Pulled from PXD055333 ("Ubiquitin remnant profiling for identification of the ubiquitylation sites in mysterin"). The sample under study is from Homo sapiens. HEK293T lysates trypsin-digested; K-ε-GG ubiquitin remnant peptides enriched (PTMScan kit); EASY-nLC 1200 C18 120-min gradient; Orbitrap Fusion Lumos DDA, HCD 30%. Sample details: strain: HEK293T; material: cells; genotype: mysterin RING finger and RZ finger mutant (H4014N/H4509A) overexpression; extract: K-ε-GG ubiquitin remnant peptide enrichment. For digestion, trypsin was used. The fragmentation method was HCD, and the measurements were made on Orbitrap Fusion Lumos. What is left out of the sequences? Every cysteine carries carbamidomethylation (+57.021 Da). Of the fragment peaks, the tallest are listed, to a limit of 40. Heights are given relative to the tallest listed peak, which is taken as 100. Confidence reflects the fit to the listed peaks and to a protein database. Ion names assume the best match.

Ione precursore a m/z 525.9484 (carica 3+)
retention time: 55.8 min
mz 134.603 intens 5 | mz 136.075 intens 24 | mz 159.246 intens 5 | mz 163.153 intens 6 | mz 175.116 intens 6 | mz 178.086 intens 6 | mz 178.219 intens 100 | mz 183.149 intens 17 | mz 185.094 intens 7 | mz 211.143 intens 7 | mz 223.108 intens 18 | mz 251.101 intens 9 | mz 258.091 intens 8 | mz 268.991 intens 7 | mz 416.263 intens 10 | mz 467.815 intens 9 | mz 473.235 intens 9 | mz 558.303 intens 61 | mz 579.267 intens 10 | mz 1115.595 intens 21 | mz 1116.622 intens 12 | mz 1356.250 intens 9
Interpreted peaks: {"175.12": "y1+", "416.26": "y3+", "1115.60": "y8+", "251.10": "b2+", "558.30": "b5+", "223.11": "a2+", "183.15": "internal PL-CO", "211.14": "internal PL", "258.09": "internal PC", "136.08": "Y immonium"}
Proposed peptide: YSPLPCSK(gg)IIQR
Confidence: very likely, 90%
Alternative assignments: none
Modifications: a diglycine remnant of ubiquitin on K8
Chemical formula: C69H114N20O20S
Calculated monoisotopic mass: 1574.8239 Da
Share of listed intensity explained: 49%
Backbone bonds with an ion: 5 of 11
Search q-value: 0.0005
Source protein: Phospholipase A and acyltransferase 3 (PLAAT3, P53816)
Position in protein: 84-95
Taxon: Homo sapiens
Measured neutral mass: 1574.823 Da
Residues whose order the peaks leave open: Y1-S2, P3-L4, C6-I9, I10-Q11